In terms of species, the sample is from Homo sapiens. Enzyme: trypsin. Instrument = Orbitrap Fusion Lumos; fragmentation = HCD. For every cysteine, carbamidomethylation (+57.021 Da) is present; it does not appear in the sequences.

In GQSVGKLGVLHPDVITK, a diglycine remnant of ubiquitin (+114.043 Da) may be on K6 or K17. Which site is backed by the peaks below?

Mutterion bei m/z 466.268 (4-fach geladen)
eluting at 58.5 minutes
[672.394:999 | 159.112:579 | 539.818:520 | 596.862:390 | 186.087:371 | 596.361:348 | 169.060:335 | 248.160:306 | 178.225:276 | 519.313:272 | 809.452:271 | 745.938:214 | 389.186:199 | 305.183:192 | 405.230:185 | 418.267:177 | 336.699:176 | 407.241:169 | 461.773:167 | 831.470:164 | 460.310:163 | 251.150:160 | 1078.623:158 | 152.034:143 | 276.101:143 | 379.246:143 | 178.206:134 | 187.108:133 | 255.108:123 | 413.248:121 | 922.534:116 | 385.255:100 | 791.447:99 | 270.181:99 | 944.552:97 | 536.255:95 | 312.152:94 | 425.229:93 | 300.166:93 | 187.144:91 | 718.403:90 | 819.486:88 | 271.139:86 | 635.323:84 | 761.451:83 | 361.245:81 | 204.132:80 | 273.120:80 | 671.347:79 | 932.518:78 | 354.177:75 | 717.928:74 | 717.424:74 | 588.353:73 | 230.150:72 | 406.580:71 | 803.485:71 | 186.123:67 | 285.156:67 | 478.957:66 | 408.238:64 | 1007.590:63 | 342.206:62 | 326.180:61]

With the modification on K6 there is a fit to y(10)^2 at 539.818, y(11)^2 at 596.361 and y(6) at 672.394; with it on K17 there is not. K6 is the modified position, so the peptide reads GQSVGK(gg)LGVLHPDVITK.

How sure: very high, 99%
Peak annotations: y(6) (672.394); int. SV-CO (159.112); y(10)^2 (539.818); y(11)^2+i (596.862); b(2) (186.087); y(11)^2 (596.361); b(2)-NH3 (169.060); y(2) (248.160); y(7) (809.452); y(13)^2 (745.938); y(7)^2 (405.230); y(6)^2 (336.699); int. GVLH (407.241); y(8)^2 (461.773); y(4) (460.310); int. LH (251.150); y(10) (1078.623); int. SV (187.108); b(3)-H2O (255.108); int. GK(gg)L (413.248); y(8) (922.534); y(7)-H2O (791.447); int. LGV (270.181); int. GK(gg) (300.166); y(3) (361.245); b(3) (273.120); b(6) (671.347); b(4)-H2O (354.177); y(12)^2+i (717.928); y(12)^2 (717.424); y(2)-H2O (230.150)